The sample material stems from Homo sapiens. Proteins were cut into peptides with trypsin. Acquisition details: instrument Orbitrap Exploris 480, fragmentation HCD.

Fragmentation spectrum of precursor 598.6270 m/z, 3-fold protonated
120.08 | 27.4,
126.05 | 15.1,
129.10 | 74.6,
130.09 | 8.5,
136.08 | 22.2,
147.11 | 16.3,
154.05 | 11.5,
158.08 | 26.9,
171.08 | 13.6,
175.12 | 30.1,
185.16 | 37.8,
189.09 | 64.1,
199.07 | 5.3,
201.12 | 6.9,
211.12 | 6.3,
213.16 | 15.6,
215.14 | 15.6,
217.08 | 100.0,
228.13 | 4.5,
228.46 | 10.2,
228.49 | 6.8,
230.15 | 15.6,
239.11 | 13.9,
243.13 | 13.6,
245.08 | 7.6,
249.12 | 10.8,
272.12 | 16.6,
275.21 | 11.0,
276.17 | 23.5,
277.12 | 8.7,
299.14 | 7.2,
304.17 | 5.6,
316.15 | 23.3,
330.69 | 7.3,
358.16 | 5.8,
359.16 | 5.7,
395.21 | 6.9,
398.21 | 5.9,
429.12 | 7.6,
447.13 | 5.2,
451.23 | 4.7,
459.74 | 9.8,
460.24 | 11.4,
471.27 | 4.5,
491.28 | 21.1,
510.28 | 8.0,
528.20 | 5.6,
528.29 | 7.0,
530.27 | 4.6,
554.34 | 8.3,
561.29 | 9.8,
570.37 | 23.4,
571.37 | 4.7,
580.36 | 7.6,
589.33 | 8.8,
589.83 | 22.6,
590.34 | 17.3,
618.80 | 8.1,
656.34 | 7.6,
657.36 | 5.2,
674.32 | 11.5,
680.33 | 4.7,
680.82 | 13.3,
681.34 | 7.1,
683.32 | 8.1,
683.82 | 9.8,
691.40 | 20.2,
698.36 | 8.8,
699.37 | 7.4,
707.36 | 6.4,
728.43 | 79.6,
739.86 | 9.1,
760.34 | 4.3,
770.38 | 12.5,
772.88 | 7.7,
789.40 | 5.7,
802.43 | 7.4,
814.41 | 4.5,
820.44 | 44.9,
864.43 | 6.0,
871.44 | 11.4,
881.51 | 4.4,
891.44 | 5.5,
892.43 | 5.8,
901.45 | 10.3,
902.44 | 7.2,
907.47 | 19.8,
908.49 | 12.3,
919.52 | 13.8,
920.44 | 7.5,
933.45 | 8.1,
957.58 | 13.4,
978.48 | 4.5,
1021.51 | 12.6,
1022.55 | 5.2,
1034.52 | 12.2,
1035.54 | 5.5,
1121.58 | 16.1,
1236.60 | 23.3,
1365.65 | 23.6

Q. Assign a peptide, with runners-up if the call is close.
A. {"SEVIEDSDVETVSEKK": 0.99}

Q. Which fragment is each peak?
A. 129.10 = y(1)-H2O+; 130.09 = y(1)-NH3+; 147.11 = y(1)+; 189.09 = a(2)+; 199.07 = b(2)-H2O+; 217.08 = b(2)+; 275.21 = y(2)+; 316.15 = b(3)+; 358.16 = int IED; 447.13 = int EDSD; 491.28 = y(4)+; 561.29 = y(10)++; 590.34 = y(5)+; 618.80 = y(11)++; 674.32 = y(12)-H2O++; 683.32 = y(12)++; 683.82 = y(12)++ isotope; 691.40 = y(6)+; 739.86 = y(13)++; 760.34 = b(7)+; 789.40 = y(14)++; 802.43 = y(7)-H2O+; 820.44 = y(7)+; 919.52 = y(8)+; 1121.58 = y(10)+; 1236.60 = y(11)+; 1365.65 = y(12)+
Likely co-fragmented peptide: TARPGGGTPLLNGAGPGAAR, charge 3, m/z 597.66; its peaks: 175.12 = y(1)+; 528.29 = y(6)+; 656.34 = y(8)+; 698.36 = b(8)+; 908.49 = b(10)+